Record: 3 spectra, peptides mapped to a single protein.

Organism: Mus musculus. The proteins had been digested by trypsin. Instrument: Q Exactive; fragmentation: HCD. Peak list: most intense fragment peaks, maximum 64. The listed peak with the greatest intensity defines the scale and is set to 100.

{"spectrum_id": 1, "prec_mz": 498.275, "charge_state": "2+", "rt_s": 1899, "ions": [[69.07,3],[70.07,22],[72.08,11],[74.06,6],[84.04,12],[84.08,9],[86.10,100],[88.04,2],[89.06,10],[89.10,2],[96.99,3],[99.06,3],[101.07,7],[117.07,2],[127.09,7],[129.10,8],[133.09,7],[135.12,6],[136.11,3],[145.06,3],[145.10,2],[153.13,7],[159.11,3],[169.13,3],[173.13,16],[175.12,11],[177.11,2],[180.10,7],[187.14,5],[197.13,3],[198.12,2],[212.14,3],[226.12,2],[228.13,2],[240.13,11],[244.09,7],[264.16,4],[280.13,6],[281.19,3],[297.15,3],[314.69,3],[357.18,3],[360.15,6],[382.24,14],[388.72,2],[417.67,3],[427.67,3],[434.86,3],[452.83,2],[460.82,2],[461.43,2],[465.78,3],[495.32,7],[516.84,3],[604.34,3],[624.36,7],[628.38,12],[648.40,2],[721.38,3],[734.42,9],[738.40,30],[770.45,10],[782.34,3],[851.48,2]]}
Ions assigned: 153.13: y_1 +K[Label:13C(6)], 281.19: y_2 +Q, 382.24: y_3 +T, 495.32: y_4 +L, 624.36: y_5 +E, 738.40: y_6 +N, 851.48: y_7 +I, 145.06: b_2 +GS, 135.12: y_1-H2O, 136.11: y_1-NH3, 264.16: y_2-NH3, 721.38: y_6-NH3, 240.13: b_3-H2O, 117.07: a_2, 228.13: internal IN, 244.09: internal NE, 357.18: internal INE, 74.06: T immonium, 84.04: E-H2O immonium, 86.10: L/I immonium, 101.07: Q immonium
Interpretation: GSINELTQK[Label:13C(6)]
Estimated probability: 99%

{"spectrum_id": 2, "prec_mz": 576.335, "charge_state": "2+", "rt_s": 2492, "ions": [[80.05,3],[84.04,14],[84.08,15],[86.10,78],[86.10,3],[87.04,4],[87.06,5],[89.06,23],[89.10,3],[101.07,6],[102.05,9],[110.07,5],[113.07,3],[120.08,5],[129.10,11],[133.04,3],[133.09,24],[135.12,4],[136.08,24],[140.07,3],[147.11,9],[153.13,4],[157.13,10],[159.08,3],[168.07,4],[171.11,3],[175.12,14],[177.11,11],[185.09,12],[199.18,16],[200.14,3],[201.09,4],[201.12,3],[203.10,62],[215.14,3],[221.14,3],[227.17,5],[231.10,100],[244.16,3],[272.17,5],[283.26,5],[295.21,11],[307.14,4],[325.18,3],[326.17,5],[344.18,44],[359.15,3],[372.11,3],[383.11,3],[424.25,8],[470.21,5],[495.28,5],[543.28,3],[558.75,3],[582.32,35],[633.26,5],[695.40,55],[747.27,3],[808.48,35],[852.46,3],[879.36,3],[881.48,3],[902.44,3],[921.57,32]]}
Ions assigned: 153.13: y_1 +K[Label:13C(6)], 295.21: y_3 +AA, 424.25: y_4 +E, 495.28: y_5 +A, 582.32: y_6 +S, 695.40: y_7 +L, 808.48: y_8 +L, 921.57: y_9 +L, 231.10: b_2 +TE, 344.18: b_3 +L, 135.12: y_1-H2O, 326.17: b_3-H2O, 203.10: a_2, 159.08: internal SA, 199.18: internal LL-CO, 201.09: internal AE, 201.12: internal LS, 227.17: internal LL, 359.15: internal SAEA, 84.04: E-H2O immonium, 86.10: L/I immonium, 102.05: E immonium
Interpretation: TELLLSAEAAK[Label:13C(6)]
Estimated probability: 99%

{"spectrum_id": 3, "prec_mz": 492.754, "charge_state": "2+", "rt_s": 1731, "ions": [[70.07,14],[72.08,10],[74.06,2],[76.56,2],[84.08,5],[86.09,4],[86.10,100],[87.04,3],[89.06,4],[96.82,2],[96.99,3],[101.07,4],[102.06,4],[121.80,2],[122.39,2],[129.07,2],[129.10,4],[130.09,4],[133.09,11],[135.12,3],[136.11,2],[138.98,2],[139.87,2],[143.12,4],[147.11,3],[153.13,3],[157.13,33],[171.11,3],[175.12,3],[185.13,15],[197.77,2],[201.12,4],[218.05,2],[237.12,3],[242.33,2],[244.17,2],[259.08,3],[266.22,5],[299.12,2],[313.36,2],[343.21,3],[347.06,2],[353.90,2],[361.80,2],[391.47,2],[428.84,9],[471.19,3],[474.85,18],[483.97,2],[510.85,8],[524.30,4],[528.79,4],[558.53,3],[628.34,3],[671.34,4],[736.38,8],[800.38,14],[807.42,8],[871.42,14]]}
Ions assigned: 153.13: y_1 +K[Label:13C(6)], 266.22: y_2 +I, 524.30: y_4 +EE, 671.34: y_5 +M[Oxidation], 800.38: y_6 +E, 871.42: y_7 +A, 185.13: b_2 +LA, 135.12: y_1-H2O, 136.11: y_1-NH3, 807.42: y_7-CH4SO, 157.13: a_2, 86.10: L/I immonium, 102.06: E immonium
Interpretation: LAEM[Oxidation]EEIK[Label:13C(6)]
Estimated probability: 99%

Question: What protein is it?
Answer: Early endosome antigen 1 (Eea1, Q8BL66).

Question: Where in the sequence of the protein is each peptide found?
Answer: GSINELTQK (295-303), TELLLSAEAAK (648-658), LAEMEEIK (1126-1133).

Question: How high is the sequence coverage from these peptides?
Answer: The coverage comes to 28 of 1411 residues, or 2%.